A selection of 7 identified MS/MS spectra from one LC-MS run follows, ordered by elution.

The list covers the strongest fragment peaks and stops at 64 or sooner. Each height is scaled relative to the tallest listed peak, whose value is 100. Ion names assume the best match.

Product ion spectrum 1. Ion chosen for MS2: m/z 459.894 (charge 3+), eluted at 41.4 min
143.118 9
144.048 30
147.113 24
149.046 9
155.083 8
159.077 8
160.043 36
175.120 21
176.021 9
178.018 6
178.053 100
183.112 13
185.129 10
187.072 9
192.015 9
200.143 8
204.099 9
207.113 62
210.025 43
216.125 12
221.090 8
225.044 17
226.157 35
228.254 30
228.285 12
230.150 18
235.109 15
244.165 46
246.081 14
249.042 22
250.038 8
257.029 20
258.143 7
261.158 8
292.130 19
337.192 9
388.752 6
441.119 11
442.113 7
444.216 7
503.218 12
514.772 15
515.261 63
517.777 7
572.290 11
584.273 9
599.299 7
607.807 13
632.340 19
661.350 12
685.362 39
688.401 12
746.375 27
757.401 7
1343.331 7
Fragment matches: 147.113 y1, 244.165 y2, 746.375 y6, 514.772 y9++, 572.290 y10++, 607.807 y11++, 235.109 b2, 226.157 y2-H2O, 599.299 y11-NH3++, 207.113 a2, 503.218 int. PEEF
Sequences that fit:
1. YADGPKPEEFPK 99%
Bonds covered: 6 of 11
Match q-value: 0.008

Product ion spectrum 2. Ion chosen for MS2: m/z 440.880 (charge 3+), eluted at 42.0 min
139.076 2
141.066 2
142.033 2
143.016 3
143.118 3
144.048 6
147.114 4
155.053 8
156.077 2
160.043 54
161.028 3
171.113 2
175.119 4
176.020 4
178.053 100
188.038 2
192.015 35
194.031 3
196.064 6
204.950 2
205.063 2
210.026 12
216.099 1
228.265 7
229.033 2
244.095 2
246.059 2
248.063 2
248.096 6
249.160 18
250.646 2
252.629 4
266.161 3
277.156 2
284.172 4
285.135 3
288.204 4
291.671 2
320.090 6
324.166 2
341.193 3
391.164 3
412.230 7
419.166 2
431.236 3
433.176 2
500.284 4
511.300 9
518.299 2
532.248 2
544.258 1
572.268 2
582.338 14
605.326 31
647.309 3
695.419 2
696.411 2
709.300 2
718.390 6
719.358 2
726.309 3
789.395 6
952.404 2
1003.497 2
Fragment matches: 147.114 y1, 284.172 y2, 431.236 y3, 647.309 y5, 324.166 y5++, 789.395 y7, 1003.497 y9, 171.113 b2, 433.176 b4, 532.248 b5, 266.161 y2-H2O, 143.118 a2
Sequences that fit:
1. IGM(ox)DVAASEFHK 90%
Bonds covered: 8 of 11
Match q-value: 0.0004

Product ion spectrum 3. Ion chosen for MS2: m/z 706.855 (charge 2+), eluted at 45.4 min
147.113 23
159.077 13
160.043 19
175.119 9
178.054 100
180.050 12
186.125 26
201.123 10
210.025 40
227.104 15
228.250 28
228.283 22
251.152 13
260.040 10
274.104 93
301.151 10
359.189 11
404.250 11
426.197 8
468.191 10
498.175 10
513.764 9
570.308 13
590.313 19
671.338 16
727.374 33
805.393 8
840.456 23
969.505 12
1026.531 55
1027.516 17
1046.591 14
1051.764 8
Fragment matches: 147.113 y1, 404.250 y4, 590.313 y6, 727.374 y7, 840.456 y8, 969.505 y9, 1026.531 y10, 513.764 y10++, 570.308 y11++, 159.077 b2, 274.104 b3, 426.197 b5-H2O, 805.393 b8-H2O, 201.123 int. SI, 251.152 int. IH
Sequences that fit:
1. TGDIGEIHADGSIK 99%
Bonds covered: 9 of 13
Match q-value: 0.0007

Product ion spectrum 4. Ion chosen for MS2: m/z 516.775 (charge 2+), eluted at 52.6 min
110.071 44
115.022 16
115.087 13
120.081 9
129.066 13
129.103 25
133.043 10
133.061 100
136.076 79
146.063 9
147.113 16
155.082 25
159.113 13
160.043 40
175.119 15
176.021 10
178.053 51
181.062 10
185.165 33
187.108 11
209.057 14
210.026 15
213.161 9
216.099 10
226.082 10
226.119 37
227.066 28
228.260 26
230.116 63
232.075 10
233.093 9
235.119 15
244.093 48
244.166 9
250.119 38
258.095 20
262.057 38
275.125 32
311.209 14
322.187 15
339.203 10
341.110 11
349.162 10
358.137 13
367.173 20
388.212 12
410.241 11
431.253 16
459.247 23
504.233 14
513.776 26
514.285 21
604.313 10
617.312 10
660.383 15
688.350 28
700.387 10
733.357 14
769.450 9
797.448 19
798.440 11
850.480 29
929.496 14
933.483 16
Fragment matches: 147.113 y1, 244.166 y2, 604.313 y5, 733.357 y6, 933.483 y8, 187.108 b2, 129.103 y1-H2O, 159.113 a2
Sequences that fit:
1. VSLEMQTPK 90%
Bonds covered: 6 of 8
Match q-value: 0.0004

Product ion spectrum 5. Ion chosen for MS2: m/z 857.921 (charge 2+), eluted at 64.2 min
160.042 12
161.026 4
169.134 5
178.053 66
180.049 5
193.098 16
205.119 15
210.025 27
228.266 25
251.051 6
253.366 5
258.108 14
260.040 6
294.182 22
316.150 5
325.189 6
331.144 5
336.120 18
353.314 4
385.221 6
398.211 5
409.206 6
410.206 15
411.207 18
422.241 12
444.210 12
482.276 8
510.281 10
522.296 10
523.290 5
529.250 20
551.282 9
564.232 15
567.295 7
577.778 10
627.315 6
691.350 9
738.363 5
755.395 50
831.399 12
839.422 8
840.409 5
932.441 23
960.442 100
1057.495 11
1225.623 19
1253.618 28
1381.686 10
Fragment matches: 205.119 y2, 755.395 y7, 385.221 b3, 482.276 b4, 831.399 b7, 960.442 b8, 1057.495 b9, 529.250 b9++, 577.778 b10++, 1253.618 b11, 627.315 b11++, 1381.686 b12, 691.350 b12++, 316.150 y3-H2O, 444.210 y4-H2O, 738.363 y7-NH3, 1225.623 a11, 258.108 int. QE, 294.182 int. PPV, 325.189 int. PVQ, 422.241 int. PPVQ, 551.282 int. PPVQE
Sequences that fit:
1. IDRPEGYEPPVQESV 99%
Bonds covered: 9 of 14
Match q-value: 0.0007

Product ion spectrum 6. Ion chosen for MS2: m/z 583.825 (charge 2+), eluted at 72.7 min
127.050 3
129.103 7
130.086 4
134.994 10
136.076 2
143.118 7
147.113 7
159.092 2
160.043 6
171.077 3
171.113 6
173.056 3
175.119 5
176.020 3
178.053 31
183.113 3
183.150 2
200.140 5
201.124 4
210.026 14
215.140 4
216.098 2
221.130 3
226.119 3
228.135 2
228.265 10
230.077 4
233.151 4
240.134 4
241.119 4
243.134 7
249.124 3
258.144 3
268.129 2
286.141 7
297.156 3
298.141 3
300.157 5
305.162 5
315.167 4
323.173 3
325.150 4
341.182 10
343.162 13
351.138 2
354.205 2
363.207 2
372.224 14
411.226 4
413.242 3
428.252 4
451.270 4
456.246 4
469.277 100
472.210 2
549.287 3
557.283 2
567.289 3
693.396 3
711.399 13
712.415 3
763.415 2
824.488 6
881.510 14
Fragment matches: 147.113 y1, 372.224 y3, 469.277 y4, 711.399 y6, 824.488 y7, 881.510 y8, 173.056 b2, 286.141 b3, 343.162 b4, 456.246 b5, 129.103 y1-H2O, 130.086 y1-NH3, 451.270 y4-H2O, 693.396 y6-H2O, 268.129 b3-H2O, 325.150 b4-H2O, 258.144 a3, 315.167 a4, 428.252 a5, 143.118 int. LG-CO, 171.113 int. LG, 215.140 int. IE-CO, 226.119 int. PQ, 243.134 int. IE, 300.157 int. GIE, 323.173 int. PPQ, 413.242 int. LGIE
Sequences that fit:
1. GDLGIEIPPQK 99%
Bonds covered: 7 of 10
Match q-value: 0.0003

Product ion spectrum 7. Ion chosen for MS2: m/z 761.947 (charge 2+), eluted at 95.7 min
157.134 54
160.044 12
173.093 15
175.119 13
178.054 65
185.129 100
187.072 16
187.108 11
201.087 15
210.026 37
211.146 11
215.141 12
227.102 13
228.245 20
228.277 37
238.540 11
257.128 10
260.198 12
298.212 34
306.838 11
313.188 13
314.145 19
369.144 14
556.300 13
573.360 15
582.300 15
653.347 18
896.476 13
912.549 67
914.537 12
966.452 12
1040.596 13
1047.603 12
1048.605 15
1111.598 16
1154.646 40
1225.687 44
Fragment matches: 260.198 y2, 573.360 y5, 912.549 y8, 1040.596 y10, 1154.646 y12, 1225.687 y13, 185.129 b2, 298.212 b3, 157.134 a2, 227.102 int. PE
Sequences that fit:
1. ALIAGGGAPEIELAIK 90%
Bonds covered: 7 of 15
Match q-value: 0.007

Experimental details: The sample is from Temnothorax nylanderi. Proteins were digested with trypsin. MS2 spectra: HCD, acquired on Q Exactive HF.